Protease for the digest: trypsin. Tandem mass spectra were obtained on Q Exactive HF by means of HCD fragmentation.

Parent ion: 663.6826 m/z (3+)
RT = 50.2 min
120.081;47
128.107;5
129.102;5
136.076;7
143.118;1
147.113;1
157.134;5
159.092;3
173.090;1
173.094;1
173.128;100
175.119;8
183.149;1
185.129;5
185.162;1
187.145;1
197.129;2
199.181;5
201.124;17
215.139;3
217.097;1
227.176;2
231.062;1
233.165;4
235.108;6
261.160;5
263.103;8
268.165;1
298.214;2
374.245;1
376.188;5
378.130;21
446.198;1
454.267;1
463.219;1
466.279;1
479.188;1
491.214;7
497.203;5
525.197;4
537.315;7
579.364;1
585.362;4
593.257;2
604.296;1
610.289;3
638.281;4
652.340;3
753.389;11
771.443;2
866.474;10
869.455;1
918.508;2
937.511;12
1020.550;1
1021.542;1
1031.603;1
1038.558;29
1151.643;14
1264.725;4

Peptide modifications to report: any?
No modification to report.

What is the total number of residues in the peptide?
Its length is 17 residues.

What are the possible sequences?
SIFDDFLITAITDAYKR, secure, 99%

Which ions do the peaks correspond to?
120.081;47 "imm(F)"
128.107;5 "unknown"
129.102;5 "unknown"
136.076;7 "imm(Y)"
143.118;1 "unknown"
147.113;1 "unknown"
157.134;5 "AI-CO internal"
159.092;3 "unknown"
173.090;1 "unknown"
173.094;1 "unknown"
173.128;100 "a2"
175.119;8 "y1"
183.149;1 "unknown"
185.129;5 "AI internal"
185.162;1 "unknown"
187.145;1 "IT-CO internal"
197.129;2 "IT-H2O internal"
199.181;5 "LI-CO internal"
201.124;17 "b2"
215.139;3 "IT internal"
217.097;1 "unknown"
227.176;2 "LI internal"
231.062;1 "DD internal"
233.165;4 "IF-CO internal"
235.108;6 "AY internal"
261.160;5 "IF internal"
263.103;8 "FD internal"
268.165;1 "unknown"
298.214;2 "unknown"
374.245;1 "FLI internal"
376.188;5 "IFD internal"
378.130;21 "FDD internal"
446.198;1 "unknown"
454.267;1 "unknown"
463.219;1 "b4"
466.279;1 "y3"
479.188;1 "unknown"
491.214;7 "IFDD internal"
497.203;5 "unknown"
525.197;4 "FDDF internal"
537.315;7 "y4"
579.364;1 "unknown"
585.362;4 "unknown"
593.257;2 "unknown"
604.296;1 "unknown"
610.289;3 "unknown"
638.281;4 "unknown"
652.340;3 "y5"
753.389;11 "y6"
771.443;2 "unknown"
866.474;10 "y7"
869.455;1 "unknown"
918.508;2 "unknown"
937.511;12 "y8"
1020.550;1 "y9-H2O"
1021.542;1 "unknown"
1031.603;1 "unknown"
1038.558;29 "y9"
1151.643;14 "y10"
1264.725;4 "y11"

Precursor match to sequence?
That is an error of +0.2 ppm, since the calculated m/z is 663.6824.